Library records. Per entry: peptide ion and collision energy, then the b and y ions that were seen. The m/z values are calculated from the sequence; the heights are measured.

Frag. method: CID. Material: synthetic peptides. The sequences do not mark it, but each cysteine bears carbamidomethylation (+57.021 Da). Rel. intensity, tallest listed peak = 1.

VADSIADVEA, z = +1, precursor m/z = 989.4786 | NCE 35
486.256   0.090 = b5
504.230   0.030 = y5
557.293   0.080 = b6
617.314   0.010 = y6
672.320   0.220 = b7
704.346   0.010 = y7
771.388   1.000 = b8
819.373   0.020 = y8
900.431   0.850 = b9

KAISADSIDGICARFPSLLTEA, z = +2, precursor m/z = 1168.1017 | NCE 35
400.255   0.020 = b4
471.293   0.030 = b5
536.288   0.020 = b11++
586.320   0.200 = b6
616.303   0.010 = b12++
633.345   0.020 = y6
651.822   0.020 = b13++
673.352   0.040 = b7
729.872   0.030 = b14++
730.398   0.070 = y7
775.388   0.030 = y14++
786.436   0.120 = b8
803.406   0.030 = b15++
831.930   0.060 = y15++
851.933   0.020 = b16++
875.446   0.030 = y16++
877.467   0.090 = y8
895.449   0.070 = b17++
901.463   0.650 = b9
932.959   0.030 = y17++
951.991   0.230 = b18++
958.484   0.070 = b10
968.478   0.020 = y18++
1008.533   0.380 = b19++
1011.994   0.020 = y19++
1033.568   0.160 = y9
1059.057   0.290 = b20++
1068.536   0.030 = y20++
1071.568   0.270 = b11
1104.054   0.120 = y21++
1104.605   0.180 = y10
1123.578   0.750 = b21++
1231.599   0.050 = b12
1264.635   0.420 = y11
1302.636   0.060 = b13
1377.719   0.050 = y12
1434.741   1.000 = y13
1458.737   0.110 = b14
1549.768   0.300 = y14
1605.805   0.150 = b15
1662.852   0.060 = y15
1702.858   0.010 = b16
1749.884   0.300 = y16
1789.890   0.020 = b17
1864.911   0.080 = y17
1902.974   0.020 = b18
1935.948   0.050 = y18

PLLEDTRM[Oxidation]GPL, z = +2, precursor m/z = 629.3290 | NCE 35
211.144   0.308 = b2
229.155   0.128 = y2
286.176   0.077 = y3
324.228   0.179 = b3
413.227   0.051 = b7++
433.212   0.077 = y4
453.271   0.282 = b4
486.745   0.077 = b8++
515.255   0.256 = b9++
524.261   0.205 = y9++
563.782   1.000 = b10++
568.298   0.385 = b5
580.803   0.077 = y10++
589.313   0.154 = y5
669.345   0.051 = b6
690.360   0.641 = y6
805.387   0.590 = y7
825.446   0.231 = b7
934.430   0.667 = y8
972.482   0.128 = b8
1029.503   0.256 = b9
1047.514   0.974 = y9
1126.556   0.051 = b10
1160.598   0.077 = y10